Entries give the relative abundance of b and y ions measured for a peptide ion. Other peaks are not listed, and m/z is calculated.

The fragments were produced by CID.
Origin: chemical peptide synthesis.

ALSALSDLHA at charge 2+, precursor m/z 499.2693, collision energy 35
185.128 22 b2
227.114 5 y2
272.160 11 b3
328.174 2 y6(2+)
340.198 10 y3
343.198 15 b4
363.693 2 y7(2+)
407.209 24 y8(2+)
455.225 48 y4
456.282 53 b5
463.751 11 y9(2+)
542.257 88 y5
543.314 38 b6
655.341 49 y6
658.341 8 b7
726.378 21 y7
771.425 4 b8
813.410 100 y8

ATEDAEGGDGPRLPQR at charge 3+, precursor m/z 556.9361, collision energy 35
173.092 3 b2
302.135 1 b3
383.738 1 y6(2+)
400.230 2 y3
412.248 15 y7(2+)
417.162 5 b4
469.762 7 y8(2+)
488.199 7 b5
498.273 7 y9(2+)
513.314 2 y4
526.783 29 y10(2+)
591.305 40 y11(2+)
617.241 4 b6
626.823 27 y12(2+)
674.263 1 b7
684.337 50 y13(2+)
748.858 100 y14(2+)
799.382 2 y15(2+)
846.311 2 b9

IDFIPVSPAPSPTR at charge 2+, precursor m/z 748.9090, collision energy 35
229.118 1 b2
376.187 23 b3
489.271 17 b4
504.777 12 y10(2+)
557.304 4 y5
561.319 2 y11(2+)
628.341 3 y6
634.854 2 y12(2+)
685.392 6 b6
725.394 13 y7
772.424 3 b7
812.426 11 y8
911.495 2 y9
940.514 3 b9
1008.547 100 y10
1121.631 2 y11

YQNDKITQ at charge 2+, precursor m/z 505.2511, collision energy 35
147.076 7 y1
248.124 21 y2
292.129 46 b2
361.208 2 y3
406.172 4 b3
423.719 11 y7(2+)
432.217 4 b7(2+)
489.303 5 y4
521.199 3 b4
604.330 8 y5
649.294 5 b5
718.373 100 y6
762.378 32 b6
846.432 6 y7
863.426 44 b7

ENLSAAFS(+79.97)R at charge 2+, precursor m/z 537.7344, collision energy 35
175.119 4 y1
244.093 12 b2
342.117 19 y2
357.177 6 b3
416.192 23 y7(2+)
444.209 22 b4
473.213 2 y8(2+)
489.186 100 y3
515.246 10 b5
560.223 61 y4
586.283 4 b6
631.260 37 y5
718.292 44 y6
733.352 14 b7
831.376 11 y7

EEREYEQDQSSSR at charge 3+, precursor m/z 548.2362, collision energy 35
175.119 2 y1
259.092 2 b2
262.151 6 y2
282.640 9 y5(2+)
340.154 16 y6(2+)
349.183 42 y3
354.153 3 b5(2+)
404.183 33 y7(2+)
415.194 2 b3
418.675 16 b6(2+)
436.215 100 y4
468.704 7 y8(2+)
482.704 24 b7(2+)
540.217 29 b8(2+)
544.236 2 b4
564.274 47 y5
604.247 42 b9(2+)
614.757 1 y10(2+)
647.763 22 b10(2+)
679.301 64 y6
691.279 8 b11(2+)
692.808 10 y11(2+)
707.299 8 b5
734.795 1 b12(2+)
757.329 2 y12(2+)
807.359 20 y7
836.342 14 b6
936.402 1 y8
964.401 5 b7
1079.428 5 b8